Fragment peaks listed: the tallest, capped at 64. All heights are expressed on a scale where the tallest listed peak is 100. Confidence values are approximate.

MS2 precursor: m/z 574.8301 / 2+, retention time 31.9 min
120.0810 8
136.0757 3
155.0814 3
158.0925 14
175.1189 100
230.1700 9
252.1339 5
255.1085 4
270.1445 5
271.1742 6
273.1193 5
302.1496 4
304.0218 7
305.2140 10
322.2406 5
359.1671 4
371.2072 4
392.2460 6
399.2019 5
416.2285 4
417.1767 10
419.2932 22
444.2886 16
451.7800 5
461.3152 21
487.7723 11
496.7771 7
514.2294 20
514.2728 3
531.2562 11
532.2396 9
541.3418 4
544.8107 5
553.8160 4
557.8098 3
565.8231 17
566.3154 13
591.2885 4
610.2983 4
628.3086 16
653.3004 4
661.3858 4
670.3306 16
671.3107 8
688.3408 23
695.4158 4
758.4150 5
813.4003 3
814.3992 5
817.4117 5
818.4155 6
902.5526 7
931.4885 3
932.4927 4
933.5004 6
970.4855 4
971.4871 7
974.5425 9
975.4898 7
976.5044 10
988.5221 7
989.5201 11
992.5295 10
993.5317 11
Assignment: [TMTpro]-RPPGFDR (likely)
Annotation:
* 175.1189 = y1
* 591.2885 = y5
* 688.3408 = y6
* 461.3152 = b1
* 974.5425 = b6
* 487.7723 = b6 2+
* 158.0925 = y1-NH3
* 273.1193 = y2-NH3
* 670.3306 = y6-H2O
* 671.3107 = y6-NH3
* 541.3418 = b2-NH3
* 695.4158 = b4-NH3
* 565.8231 = precursor-H2O 2+
* 566.3154 = precursor-NH3 2+
* 155.0814 = int(PG)
* 252.1339 = int(PPG)
* 302.1496 = int(PGF)
* 399.2019 = int(PPGF)
* 417.1767 = int(PGFD)
* 514.2294 = int(PPGFD)
* 120.0810 = Imm-F
* 305.2140 = tag ion

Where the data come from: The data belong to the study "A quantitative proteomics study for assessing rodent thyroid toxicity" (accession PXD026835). Source organism: Rattus norvegicus. Conditions of this sample: strain: Wistar (RjHan:WI), male; material: liver; fraction: 2. Proteins were cut into peptides with trypsin. These are HCD spectra acquired on Q Exactive HF.